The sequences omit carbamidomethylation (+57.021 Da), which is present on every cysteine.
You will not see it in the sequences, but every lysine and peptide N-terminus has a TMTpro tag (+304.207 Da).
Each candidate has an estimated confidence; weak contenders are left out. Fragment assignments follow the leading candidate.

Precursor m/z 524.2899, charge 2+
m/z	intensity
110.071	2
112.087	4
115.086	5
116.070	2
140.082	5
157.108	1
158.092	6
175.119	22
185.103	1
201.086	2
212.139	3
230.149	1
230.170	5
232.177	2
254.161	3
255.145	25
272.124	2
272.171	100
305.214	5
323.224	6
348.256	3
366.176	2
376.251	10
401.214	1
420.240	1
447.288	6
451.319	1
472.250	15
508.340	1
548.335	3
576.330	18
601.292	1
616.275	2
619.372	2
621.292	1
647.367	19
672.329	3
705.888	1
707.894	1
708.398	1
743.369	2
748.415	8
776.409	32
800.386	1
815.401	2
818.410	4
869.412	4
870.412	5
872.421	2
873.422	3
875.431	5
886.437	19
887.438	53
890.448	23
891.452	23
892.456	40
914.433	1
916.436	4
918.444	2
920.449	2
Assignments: y1 = 175.12, y2 = 272.17, y3 = 401.21, y4 = 472.25, y5 = 601.29, y6 = 672.33, b1 = 376.25, b2 = 447.29, b3 = 576.33, b4 = 647.37, b5 = 776.41, y1-H2O = 157.11, y1-NH3 = 158.09, y2-H2O = 254.16, y2-NH3 = 255.15, a1 = 348.26, a3 = 548.34, a4 = 619.37, a5 = 748.42, internal-AE = 201.09, internal-AEA = 272.12, immonium R-NH3 = 112.09, whole tag = 305.21
Assignment: AAEAEPR (98%)
Molecular formula: C38[13C]7H75N11[15N]2O15 | Calculated mass: 1046.5681 Da | Backbone bonds with an ion: 6 of 6 | Source protein: Eukaryotic translation initiation factor 3 subunit B (EIF3B, P55884) | Location: 135-141 | Species: Homo sapiens | Measured neutral mass: 1046.565 Da

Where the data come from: The sample was prepared from Homo sapiens. Enzyme: trypsin. Note that the data were acquired on Orbitrap Exploris 480 with HCD fragmentation.